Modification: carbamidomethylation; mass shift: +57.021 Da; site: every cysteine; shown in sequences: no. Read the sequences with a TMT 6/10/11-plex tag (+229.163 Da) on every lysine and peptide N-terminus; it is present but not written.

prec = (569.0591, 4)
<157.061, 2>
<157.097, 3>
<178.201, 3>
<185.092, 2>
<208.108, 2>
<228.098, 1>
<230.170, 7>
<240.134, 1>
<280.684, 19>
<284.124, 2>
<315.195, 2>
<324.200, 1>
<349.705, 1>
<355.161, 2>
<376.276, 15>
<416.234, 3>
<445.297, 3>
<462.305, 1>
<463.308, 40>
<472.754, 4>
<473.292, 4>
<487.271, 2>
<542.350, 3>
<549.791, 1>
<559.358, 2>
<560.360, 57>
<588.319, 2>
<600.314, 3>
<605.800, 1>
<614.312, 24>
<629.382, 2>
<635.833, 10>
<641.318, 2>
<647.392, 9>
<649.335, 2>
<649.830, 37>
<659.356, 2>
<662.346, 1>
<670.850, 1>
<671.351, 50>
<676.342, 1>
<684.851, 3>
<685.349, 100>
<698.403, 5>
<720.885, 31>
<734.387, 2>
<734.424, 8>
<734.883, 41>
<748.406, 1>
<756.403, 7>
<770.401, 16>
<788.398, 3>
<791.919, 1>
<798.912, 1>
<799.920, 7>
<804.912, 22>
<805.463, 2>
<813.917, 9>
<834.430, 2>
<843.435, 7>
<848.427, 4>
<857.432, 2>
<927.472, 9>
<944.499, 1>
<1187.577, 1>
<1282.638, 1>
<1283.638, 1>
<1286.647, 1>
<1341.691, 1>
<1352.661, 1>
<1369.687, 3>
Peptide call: GEATAERPGEAAVASSPSK (prob. 0.99)
PTMs: only the fixed ones
Calculated mass: 2272.2065 Da
Protein match: Myristoylated alanine-rich C-kinase substrate (Marcks, P26645)
Taxon: Mus musculus
Stretches of unproven order: G1-E2, P8-G9
Explained peaks: 157.097 = int. SP-28, 185.092 = int. SP, 230.170 = whole tag, 280.684 = y3^2, 284.124 = int. PGE, 315.195 = y4-18^2, 324.200 = y4^2, 355.161 = int. PGEA, 376.276 = y1, 416.234 = b2, 445.297 = y2-18, 463.308 = y2, 472.754 = b7^2, 487.271 = b3, 542.350 = y3-18, 549.791 = b9^2, 560.360 = y3, 588.319 = b4, 605.800 = b10-17^2, 614.312 = b10^2, 629.382 = y4-18, 641.318 = b11-17^2, 647.392 = y4, 649.830 = b11^2, 659.356 = b5, 676.342 = b12-18^2, 685.349 = b12^2, 734.424 = y5, 734.883 = b13^2, 770.401 = b14^2, 788.398 = b6, 804.912 = b15-18^2, 805.463 = y6, 813.917 = b15^2, 848.427 = b16-18^2, 857.432 = b16^2, 927.472 = b7-17, 944.499 = b7, 1341.691 = a12, 1352.661 = b12-17, 1369.687 = b12

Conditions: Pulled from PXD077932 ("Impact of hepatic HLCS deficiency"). Source species: Mus musculus. Recorded for this sample: run type: fraction series; material: liver; genotype: Hlcs floxed; time: 24 h fasted; tmt mix: eGFP-injected control and iCre-injected Hlcs liver knockout; fraction: 22. The enzyme used for digestion was trypsin. Spectra were acquired by HCD fragmentation; the instrument was Orbitrap Fusion Lumos.